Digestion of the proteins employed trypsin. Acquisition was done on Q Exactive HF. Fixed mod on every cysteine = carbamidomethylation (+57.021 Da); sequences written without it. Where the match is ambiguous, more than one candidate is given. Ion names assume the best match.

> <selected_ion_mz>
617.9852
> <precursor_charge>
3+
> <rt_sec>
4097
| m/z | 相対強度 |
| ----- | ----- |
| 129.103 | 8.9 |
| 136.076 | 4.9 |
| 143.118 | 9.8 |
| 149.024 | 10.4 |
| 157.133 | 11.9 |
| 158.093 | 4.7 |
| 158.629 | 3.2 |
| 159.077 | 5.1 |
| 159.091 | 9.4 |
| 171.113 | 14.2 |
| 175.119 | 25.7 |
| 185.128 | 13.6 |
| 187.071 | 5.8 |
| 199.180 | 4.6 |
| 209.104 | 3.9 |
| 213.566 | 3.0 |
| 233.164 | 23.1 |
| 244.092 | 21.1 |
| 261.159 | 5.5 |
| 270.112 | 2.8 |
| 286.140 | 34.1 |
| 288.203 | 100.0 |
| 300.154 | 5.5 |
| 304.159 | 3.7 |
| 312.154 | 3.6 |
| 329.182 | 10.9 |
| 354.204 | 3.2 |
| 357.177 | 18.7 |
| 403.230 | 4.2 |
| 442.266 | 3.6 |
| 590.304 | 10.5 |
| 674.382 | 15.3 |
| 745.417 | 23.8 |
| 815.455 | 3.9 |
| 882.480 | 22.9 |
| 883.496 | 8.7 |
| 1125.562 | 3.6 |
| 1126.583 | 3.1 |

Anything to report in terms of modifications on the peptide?
None to report.

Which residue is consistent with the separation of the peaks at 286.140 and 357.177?
The gap comes to 71.037. The residue that fits is alanine (A), residue mass 71.037.

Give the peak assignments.
288.203 [y2], 286.140 [b3], 175.119 [y1], 745.417 [y7], 882.480 [y8], 244.092 [int GDA], 357.177 [b4], 674.382 [y6], 171.113 [b2], 185.128 [int AL], 157.133 [int AL-CO], 329.182 [y6-NH3++], 590.304 [y11-NH3++], 143.118 [a2], 159.091 [W immonium], 187.071 [int DA], 300.154 [int DAL], 159.077 [int DA-CO], 158.093 [y1-NH3], 403.230 [y3], 209.104 [int HA]

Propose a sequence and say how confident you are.
LGDALADAGWHATAVDLR (0.99)